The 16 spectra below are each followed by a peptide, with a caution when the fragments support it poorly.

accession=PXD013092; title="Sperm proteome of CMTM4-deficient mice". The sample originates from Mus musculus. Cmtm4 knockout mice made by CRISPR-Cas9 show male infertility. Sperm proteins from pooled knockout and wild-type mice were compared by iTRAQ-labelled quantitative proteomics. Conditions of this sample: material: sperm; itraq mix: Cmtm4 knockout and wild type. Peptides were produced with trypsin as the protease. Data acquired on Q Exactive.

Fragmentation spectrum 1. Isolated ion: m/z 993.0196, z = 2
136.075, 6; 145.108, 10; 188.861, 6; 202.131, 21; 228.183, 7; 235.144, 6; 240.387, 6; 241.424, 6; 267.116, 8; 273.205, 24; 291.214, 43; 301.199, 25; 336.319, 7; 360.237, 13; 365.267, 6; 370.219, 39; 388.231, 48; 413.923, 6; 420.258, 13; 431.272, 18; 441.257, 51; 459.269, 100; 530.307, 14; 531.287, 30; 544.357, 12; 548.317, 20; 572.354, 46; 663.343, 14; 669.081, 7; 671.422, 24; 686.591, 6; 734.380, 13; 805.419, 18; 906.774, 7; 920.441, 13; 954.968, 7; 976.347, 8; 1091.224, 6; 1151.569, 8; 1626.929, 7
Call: [iTRAQ4plex]-GVSAIVYMVDAADQEK[iTRAQ4plex] selected as M+1 [almost certain, 99%]
Identified fragments: 291.214 -> y1 +K[iTRAQ4plex] | 420.258 -> y2 +E | 548.317 -> y3 +Q | 663.343 -> y4 +D | 734.380 -> y5 +A | 805.419 -> y6 +A | 920.441 -> y7 +D | 202.131 -> b1 +[iTRAQ4plex]-G | 301.199 -> b2 +V | 388.231 -> b3 +S | 459.269 -> b4 +A | 572.354 -> b5 +I | 671.422 -> b6 +V | 530.307 -> y3-H2O | 531.287 -> y3-NH3 | 370.219 -> b3-H2O | 441.257 -> b4-H2O | 273.205 -> a2 | 360.237 -> a3 | 431.272 -> a4 | 544.357 -> a5 | 136.075 -> imm. Y | 145.108 -> intact tag

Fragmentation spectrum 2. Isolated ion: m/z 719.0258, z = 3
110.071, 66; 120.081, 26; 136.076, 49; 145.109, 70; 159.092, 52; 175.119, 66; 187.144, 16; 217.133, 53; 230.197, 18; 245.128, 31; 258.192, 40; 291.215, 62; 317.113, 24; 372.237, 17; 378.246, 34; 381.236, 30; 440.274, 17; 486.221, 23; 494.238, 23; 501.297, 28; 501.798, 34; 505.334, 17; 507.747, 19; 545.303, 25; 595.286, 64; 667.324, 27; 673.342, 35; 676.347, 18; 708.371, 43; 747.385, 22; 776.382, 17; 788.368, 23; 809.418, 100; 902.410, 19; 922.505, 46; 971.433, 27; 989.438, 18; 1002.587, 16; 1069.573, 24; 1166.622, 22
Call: [iTRAQ4plex]-VHYEN[Deamidated]NSPFLTITSMTR [highly likely, 90%]; alternatively [iTRAQ4plex]-VHYENN[Deamidated]SPFLTITSMTR [less likely, 10%]
Identified fragments (best match): 175.119 -> y1 +R | 494.238 -> y4 +SMT | 595.286 -> y5 +T | 708.371 -> y6 +I | 809.418 -> y7 +T | 922.505 -> y8 +L | 1069.573 -> y9 +F | 1166.622 -> y10 +P | 381.236 -> b2 +[iTRAQ4plex]-VH | 673.342 -> b4 +YE | 788.368 -> b5 +N[Deamidated] | 902.410 -> b6 +N | 989.438 -> b7 +S | 971.433 -> b7-H2O | 486.221 -> b7-H2O++ | 217.133 -> internal PF-CO | 245.128 -> internal PF | 110.071 -> imm. H | 120.081 -> imm. F | 136.076 -> imm. Y | 145.109 -> intact tag

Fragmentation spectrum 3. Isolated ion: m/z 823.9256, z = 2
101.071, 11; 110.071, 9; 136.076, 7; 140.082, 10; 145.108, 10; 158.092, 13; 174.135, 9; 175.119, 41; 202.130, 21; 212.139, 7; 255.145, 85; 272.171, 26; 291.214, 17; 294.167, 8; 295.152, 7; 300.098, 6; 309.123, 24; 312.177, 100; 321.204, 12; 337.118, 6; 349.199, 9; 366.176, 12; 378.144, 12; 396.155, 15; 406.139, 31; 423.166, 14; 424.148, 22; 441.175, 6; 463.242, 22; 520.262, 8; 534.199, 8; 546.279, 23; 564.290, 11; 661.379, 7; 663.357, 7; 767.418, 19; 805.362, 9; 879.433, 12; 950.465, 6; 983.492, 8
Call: [iTRAQ4plex]-GFNTVTDAIGVDHR selected as M+1 [almost certain, 99%]
Identified fragments: 175.119 -> y1 +R | 312.177 -> y2 +H | 767.418 -> y7 | 983.492 -> y9 +TD | 202.130 -> b1 +[iTRAQ4plex]-G | 349.199 -> b2 +F | 463.242 -> b3 +N | 564.290 -> b4 +T | 663.357 -> b5 +V | 879.433 -> b7 +TD | 950.465 -> b8 +A | 158.092 -> y1-NH3 | 294.167 -> y2-H2O | 295.152 -> y2-NH3 | 546.279 -> b4-H2O | 174.135 -> a1 | 321.204 -> a2 | 110.071 -> imm. H | 145.108 -> intact tag

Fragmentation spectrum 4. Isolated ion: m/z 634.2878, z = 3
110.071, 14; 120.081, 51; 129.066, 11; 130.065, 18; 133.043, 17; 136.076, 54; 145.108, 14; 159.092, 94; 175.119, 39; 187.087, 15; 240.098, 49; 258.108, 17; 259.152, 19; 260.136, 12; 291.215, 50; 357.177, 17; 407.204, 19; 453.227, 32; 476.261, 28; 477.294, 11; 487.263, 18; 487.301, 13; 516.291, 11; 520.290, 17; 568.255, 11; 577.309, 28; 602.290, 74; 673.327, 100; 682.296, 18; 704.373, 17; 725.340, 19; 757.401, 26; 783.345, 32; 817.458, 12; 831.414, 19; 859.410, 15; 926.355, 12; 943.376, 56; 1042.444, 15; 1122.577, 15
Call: [iTRAQ4plex]-NIN[Deamidated]DAWVC[Carbamidomethyl]TNDMFR [about even, 55%]; alternatively [iTRAQ4plex]-N[Deamidated]INDAWVC[Carbamidomethyl]TNDMFR [about even, 45%]
Identified fragments (best match): 175.119 -> y1 +R | 453.227 -> y3 +MF | 568.255 -> y4 +D | 682.296 -> y5 +N | 783.345 -> y6 +T | 943.376 -> y7 +C[Carbamidomethyl] | 1042.444 -> y8 +V | 259.152 -> b1 +[iTRAQ4plex]-N | 487.263 -> b3 +IN[Deamidated] | 602.290 -> b4 +D | 673.327 -> b5 +A | 859.410 -> b6 +W | 926.355 -> y7-NH3 | 831.414 -> a6 | 120.081 -> imm. F | 133.043 -> imm. C(cam) | 159.092 -> imm. W | 145.108 -> intact tag

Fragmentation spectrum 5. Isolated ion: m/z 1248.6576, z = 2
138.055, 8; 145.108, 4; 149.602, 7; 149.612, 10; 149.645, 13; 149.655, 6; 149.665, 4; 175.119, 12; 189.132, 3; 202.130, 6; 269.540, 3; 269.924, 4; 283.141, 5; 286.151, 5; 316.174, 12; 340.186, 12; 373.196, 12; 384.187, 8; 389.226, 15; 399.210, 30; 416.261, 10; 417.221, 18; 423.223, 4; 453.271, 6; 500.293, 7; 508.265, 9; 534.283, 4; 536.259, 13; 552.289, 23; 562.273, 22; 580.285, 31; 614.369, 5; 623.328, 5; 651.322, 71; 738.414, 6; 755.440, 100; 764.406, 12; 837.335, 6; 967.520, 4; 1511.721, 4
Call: [iTRAQ4plex]-GNTYALPTGQVPGQPDPLELQR selected as M+1 [highly likely, 90%]
Identified fragments: 175.119 -> y1 +R | 416.261 -> y3 +LQ | 755.440 -> y6 +PLE | 967.520 -> y8 +PD | 202.130 -> b1 +[iTRAQ4plex]-G | 316.174 -> b2 +N | 417.221 -> b3 +T | 580.285 -> b4 +Y | 651.322 -> b5 +A | 764.406 -> b6 +L | 286.151 -> y2-NH3 | 738.414 -> y6-NH3 | 399.210 -> b3-H2O | 562.273 -> b4-H2O | 389.226 -> a3 | 552.289 -> a4 | 623.328 -> a5 | 283.141 -> internal PGQ | 340.186 -> internal PLE | 384.187 -> internal PTGQ | 423.223 -> internal PDPL | 453.271 -> internal PLEL | 145.108 -> intact tag

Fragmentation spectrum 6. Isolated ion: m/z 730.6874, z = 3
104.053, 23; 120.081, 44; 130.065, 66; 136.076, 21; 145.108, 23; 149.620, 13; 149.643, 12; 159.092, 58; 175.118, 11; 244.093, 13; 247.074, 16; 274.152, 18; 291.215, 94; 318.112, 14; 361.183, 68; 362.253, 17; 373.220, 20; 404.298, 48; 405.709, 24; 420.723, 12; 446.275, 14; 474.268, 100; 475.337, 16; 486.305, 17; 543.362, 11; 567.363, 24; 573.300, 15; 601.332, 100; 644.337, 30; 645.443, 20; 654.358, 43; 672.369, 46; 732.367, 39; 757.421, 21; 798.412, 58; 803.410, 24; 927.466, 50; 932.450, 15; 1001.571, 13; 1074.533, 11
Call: [iTRAQ4plex]-EVLDMAENAFDDEYLK[iTRAQ4plex] [almost certain, 99%]
Identified fragments: 291.215 -> y1 +K[iTRAQ4plex] | 404.298 -> y2 +L | 567.363 -> y3 +Y | 274.152 -> b1 +[iTRAQ4plex]-E | 373.220 -> b2 +V | 486.305 -> b3 +L | 601.332 -> b4 +D | 732.367 -> b5 +M | 803.410 -> b6 +A | 932.450 -> b7 +E | 318.112 -> internal DMA | 104.053 -> imm. M | 120.081 -> imm. F | 136.076 -> imm. Y | 145.108 -> intact tag

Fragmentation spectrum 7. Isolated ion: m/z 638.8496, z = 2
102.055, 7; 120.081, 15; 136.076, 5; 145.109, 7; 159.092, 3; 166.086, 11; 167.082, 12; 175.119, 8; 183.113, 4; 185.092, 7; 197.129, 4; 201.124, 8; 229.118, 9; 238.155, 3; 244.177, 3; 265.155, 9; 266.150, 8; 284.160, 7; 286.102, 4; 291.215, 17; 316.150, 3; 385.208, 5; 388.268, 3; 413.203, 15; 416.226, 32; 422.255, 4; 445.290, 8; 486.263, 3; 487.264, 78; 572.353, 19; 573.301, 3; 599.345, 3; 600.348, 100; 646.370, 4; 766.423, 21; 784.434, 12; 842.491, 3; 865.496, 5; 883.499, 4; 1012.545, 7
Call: [iTRAQ4plex]-VGDAIPSVEVF [almost certain, 99%]
Identified fragments: 166.086 -> y1 +F | 265.155 -> y2 +V | 244.177 -> b1 +[iTRAQ4plex]-V | 416.226 -> b3 +GD | 487.264 -> b4 +A | 600.348 -> b5 +I | 784.434 -> b7 +PS | 883.499 -> b8 +V | 1012.545 -> b9 +E | 766.423 -> b7-H2O | 865.496 -> b8-H2O | 572.353 -> a5 | 167.082 -> internal PS-H2O | 185.092 -> internal PS | 201.124 -> internal VE-CO | 229.118 -> internal VE | 266.150 -> internal PSV-H2O | 284.160 -> internal PSV | 316.150 -> internal SVE | 413.203 -> internal PSVE | 102.055 -> imm. E | 120.081 -> imm. F | 145.109 -> intact tag

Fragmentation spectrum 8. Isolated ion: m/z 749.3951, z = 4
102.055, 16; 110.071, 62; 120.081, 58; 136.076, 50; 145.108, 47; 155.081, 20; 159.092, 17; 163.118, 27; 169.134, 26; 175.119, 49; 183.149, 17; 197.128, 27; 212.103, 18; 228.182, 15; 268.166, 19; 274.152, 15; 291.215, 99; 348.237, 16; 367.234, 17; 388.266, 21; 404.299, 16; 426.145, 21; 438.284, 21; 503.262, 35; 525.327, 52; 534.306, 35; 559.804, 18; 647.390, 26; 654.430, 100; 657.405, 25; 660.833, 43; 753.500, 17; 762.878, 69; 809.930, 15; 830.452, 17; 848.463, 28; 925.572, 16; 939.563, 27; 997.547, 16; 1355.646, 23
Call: [iTRAQ4plex]-EIFISNITQAN[Deamidated]PGIVTC[Carbamidomethyl]LESHPHK[iTRAQ4plex] [about even, 60%]; alternatively [iTRAQ4plex]-EIFISNITQ[Deamidated]ANPGIVTC[Carbamidomethyl]LESHPHK[iTRAQ4plex] [less likely, 15%]; alternatively [iTRAQ4plex]-EIFISNITQANPGIVTC[Carbamidomethyl]LESHPHK[iTRAQ4plex] selected as M+1 [less likely, 10%]
Identified fragments (best match): 291.215 -> y1 +K[iTRAQ4plex] | 525.327 -> y3 +PH | 809.930 -> y13++ | 274.152 -> b1 +[iTRAQ4plex]-E | 534.306 -> b3 +IF | 647.390 -> b4 +I | 848.463 -> b6 +SN | 830.452 -> b6-H2O | 268.166 -> internal PGI | 367.234 -> internal PGIV | 102.055 -> imm. E | 110.071 -> imm. H | 120.081 -> imm. F | 145.108 -> intact tag

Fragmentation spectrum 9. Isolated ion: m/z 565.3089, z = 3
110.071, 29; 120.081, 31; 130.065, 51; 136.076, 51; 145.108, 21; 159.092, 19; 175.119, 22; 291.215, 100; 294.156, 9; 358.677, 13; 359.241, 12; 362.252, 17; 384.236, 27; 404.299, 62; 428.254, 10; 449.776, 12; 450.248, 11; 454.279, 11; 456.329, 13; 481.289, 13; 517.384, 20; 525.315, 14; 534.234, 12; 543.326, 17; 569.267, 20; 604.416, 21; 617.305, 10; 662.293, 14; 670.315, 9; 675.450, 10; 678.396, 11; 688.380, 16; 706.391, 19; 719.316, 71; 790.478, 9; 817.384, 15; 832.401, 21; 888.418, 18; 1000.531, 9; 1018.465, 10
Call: [iTRAQ4plex]-MEEQGLADASLLK[iTRAQ4plex] selected as M+1 [almost certain, 99%]
Identified fragments: 291.215 -> y1 +K[iTRAQ4plex] | 404.299 -> y2 +L | 517.384 -> y3 +L | 604.416 -> y4 +S | 675.450 -> y5 +A | 790.478 -> y6 +D | 534.234 -> b3 +[iTRAQ4plex]-MEE | 662.293 -> b4 +Q | 719.316 -> b5 +G | 832.401 -> b6 +L | 1018.465 -> b8 +AD | 145.108 -> intact tag

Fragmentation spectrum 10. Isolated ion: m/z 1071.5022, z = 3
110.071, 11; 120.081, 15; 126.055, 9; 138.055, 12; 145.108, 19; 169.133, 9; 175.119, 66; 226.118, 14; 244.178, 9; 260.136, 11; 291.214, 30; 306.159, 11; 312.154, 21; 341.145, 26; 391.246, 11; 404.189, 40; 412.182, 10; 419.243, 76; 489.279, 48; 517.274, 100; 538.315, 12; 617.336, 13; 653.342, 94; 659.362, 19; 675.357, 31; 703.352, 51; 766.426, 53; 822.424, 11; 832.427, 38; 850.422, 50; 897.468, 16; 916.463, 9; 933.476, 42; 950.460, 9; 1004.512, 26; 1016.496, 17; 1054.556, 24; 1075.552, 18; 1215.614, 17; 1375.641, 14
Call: [iTRAQ4plex]-DSGLWFPVDP[Oxidation]GADASLC[Carbamidomethyl]GMAATGASGTNAVR selected as M+1 [about even, 60%]; alternatively [iTRAQ4plex]-DSGLWFPVDPGADASLC[Carbamidomethyl]GM[Oxidation]AATGASGTNAVR selected as M+1 [less likely, 20%]
Identified fragments (best match): 175.119 -> y1 +R | 617.336 -> y6 | 832.427 -> y9 +GAS | 933.476 -> y10 +T | 1004.512 -> y11 +A | 1075.552 -> y12 +A | 260.136 -> b1 +[iTRAQ4plex]-D | 404.189 -> b3 +SG | 517.274 -> b4 +L | 703.352 -> b5 +W | 850.422 -> b6 +F | 489.279 -> a4 | 675.357 -> a5 | 822.424 -> a6 | 312.154 -> internal PVD | 120.081 -> imm. F | 145.108 -> intact tag

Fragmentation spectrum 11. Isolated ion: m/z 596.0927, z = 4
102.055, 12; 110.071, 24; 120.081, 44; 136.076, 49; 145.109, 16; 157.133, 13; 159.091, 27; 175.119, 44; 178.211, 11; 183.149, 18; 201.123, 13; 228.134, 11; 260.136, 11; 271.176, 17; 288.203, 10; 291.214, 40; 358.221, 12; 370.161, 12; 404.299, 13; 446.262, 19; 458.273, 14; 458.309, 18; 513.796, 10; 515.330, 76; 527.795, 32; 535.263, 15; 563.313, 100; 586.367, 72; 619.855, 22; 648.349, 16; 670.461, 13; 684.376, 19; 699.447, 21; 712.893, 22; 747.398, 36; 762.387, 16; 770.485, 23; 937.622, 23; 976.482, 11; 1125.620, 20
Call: [iTRAQ4plex]-DK[iTRAQ4plex]PVYYALEGSVAIAGAVIR selected as M+1 [almost certain, 99%]
Identified fragments: 175.119 -> y1 +R | 288.203 -> y2 +I | 458.309 -> y4 +AV | 515.330 -> y5 +G | 586.367 -> y6 +A | 699.447 -> y7 +I | 770.485 -> y8 +A | 260.136 -> b1 +[iTRAQ4plex]-D | 446.262 -> b5++ | 527.795 -> b6++ +Y | 1125.620 -> b7 +A | 563.313 -> b7++ | 619.855 -> b8++ +L | 684.376 -> b9++ +E | 712.893 -> b10++ +G | 271.176 -> y2-NH3 | 747.398 -> b11-H2O++ | 228.134 -> internal GAV | 102.055 -> imm. E | 136.076 -> imm. Y | 145.109 -> intact tag

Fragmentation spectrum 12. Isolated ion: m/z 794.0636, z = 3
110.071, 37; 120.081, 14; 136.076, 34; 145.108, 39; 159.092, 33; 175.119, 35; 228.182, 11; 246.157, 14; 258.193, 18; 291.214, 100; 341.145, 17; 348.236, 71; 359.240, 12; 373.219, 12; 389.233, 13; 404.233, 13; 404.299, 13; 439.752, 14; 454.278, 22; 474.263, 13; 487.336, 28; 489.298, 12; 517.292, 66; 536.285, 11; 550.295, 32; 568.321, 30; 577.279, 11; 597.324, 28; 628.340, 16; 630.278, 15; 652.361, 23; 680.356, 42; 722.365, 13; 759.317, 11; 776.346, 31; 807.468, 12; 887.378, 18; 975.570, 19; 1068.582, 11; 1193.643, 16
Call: [iTRAQ4plex]-K[iTRAQ4plex]NFEASLDWLQEHAC[Carbamidomethyl]SR selected as M+1 [highly likely, 90%]
Identified fragments: 175.119 -> y1 +R | 630.278 -> y5 | 759.317 -> y6 +E | 887.378 -> y7 +Q | 807.468 -> b4 | 404.233 -> b4++ | 439.752 -> b5++ +A | 1193.643 -> b8 +SLD | 597.324 -> b8++ | 474.263 -> b6-H2O++ | 110.071 -> imm. H | 120.081 -> imm. F | 159.092 -> imm. W | 145.108 -> intact tag

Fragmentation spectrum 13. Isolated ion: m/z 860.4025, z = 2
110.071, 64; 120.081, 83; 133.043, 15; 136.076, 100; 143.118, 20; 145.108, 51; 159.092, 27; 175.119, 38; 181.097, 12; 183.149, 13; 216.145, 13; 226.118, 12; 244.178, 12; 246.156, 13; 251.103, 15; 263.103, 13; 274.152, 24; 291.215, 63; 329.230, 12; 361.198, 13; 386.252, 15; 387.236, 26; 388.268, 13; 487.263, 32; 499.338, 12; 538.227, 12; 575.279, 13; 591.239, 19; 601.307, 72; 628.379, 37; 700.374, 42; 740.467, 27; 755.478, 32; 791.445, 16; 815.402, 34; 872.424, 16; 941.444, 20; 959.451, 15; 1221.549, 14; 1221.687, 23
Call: [iTRAQ4plex]-VNENVDGSFDYGIF [almost certain, 99%]
Identified fragments: 244.178 -> b1 +[iTRAQ4plex]-V | 487.263 -> b3 +NE | 601.307 -> b4 +N | 700.374 -> b5 +V | 815.402 -> b6 +D | 872.424 -> b7 +G | 959.451 -> b8 +S | 1221.549 -> b10 +FD | 941.444 -> b8-H2O | 120.081 -> imm. F | 136.076 -> imm. Y | 145.108 -> intact tag

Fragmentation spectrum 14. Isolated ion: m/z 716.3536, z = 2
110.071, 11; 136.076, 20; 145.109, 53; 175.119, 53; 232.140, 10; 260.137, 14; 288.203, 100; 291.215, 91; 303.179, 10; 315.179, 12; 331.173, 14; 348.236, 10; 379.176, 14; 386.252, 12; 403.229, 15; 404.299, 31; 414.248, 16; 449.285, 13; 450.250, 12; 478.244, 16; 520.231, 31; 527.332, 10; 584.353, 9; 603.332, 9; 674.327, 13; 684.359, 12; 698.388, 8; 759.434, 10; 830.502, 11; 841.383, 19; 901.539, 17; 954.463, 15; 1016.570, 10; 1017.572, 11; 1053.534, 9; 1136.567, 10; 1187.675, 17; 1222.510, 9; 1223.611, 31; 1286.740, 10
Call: [iTRAQ4plex]-SM[Oxidation]VLGYW[Dioxidation]DIR [highly likely, 85%]
Identified fragments: 175.119 -> y1 +R | 288.203 -> y2 +I | 403.229 -> y3 +D | 841.383 -> y6 +GYW[Dioxidation] | 954.463 -> y7 +L | 1053.534 -> y8 +V | 232.140 -> b1 +[iTRAQ4plex]-S | 379.176 -> b2 +M[Oxidation] | 478.244 -> b3 +V | 1136.567 -> y9-CH4SO | 315.179 -> b2-CH4SO | 414.248 -> b3-CH4SO | 527.332 -> b4-CH4SO | 584.353 -> b5-CH4SO | 450.250 -> a3 | 684.359 -> precursor-CH4SO++ | 136.076 -> imm. Y | 145.109 -> intact tag

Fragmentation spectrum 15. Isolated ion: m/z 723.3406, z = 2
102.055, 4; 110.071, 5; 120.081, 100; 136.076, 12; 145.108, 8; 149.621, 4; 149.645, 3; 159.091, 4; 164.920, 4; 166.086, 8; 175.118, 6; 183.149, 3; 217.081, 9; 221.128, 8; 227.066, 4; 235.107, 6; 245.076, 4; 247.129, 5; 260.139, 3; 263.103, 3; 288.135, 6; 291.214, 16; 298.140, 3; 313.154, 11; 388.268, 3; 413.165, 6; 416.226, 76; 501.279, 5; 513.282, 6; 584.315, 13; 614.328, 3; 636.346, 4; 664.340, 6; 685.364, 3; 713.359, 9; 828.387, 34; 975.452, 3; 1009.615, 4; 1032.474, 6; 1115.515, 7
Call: [iTRAQ4plex]-VGDPAEDFGTFF [almost certain, 99%]
Identified fragments: 166.086 -> y1 +F | 313.154 -> y2 +F | 416.226 -> b3 +[iTRAQ4plex]-VGD | 513.282 -> b4 +P | 584.315 -> b5 +A | 713.359 -> b6 +E | 828.387 -> b7 +D | 975.452 -> b8 +F | 1032.474 -> b9 +G | 1115.515 -> b10-H2O | 685.364 -> a6 | 217.081 -> internal ED-CO | 227.066 -> internal ED-H2O | 235.107 -> internal DF-CO | 245.076 -> internal ED | 263.103 -> internal DF | 298.140 -> internal PAE | 413.165 -> internal DPAE | 102.055 -> imm. E | 120.081 -> imm. F | 145.108 -> intact tag

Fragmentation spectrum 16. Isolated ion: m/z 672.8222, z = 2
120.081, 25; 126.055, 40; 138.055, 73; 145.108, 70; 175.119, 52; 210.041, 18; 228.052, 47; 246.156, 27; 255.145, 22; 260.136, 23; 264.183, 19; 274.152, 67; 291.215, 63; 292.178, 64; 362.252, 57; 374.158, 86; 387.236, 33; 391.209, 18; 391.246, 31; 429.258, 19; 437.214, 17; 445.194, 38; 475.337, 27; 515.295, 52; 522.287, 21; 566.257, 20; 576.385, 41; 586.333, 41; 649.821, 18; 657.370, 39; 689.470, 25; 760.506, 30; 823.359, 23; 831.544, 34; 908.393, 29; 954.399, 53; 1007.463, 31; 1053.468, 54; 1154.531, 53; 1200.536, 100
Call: [iTRAQ4plex]-FVMQEEFS[Formyl]R [highly likely, 90%]
Identified fragments: 175.119 -> y1 +R | 437.214 -> y3 +FS[Formyl] | 566.257 -> y4 +E | 823.359 -> y6 +QE | 954.399 -> y7 +M | 1053.468 -> y8 +V | 292.178 -> b1 +[iTRAQ4plex]-F | 391.246 -> b2 +V | 522.287 -> b3 +M | 264.183 -> a1 | 120.081 -> imm. F | 145.108 -> intact tag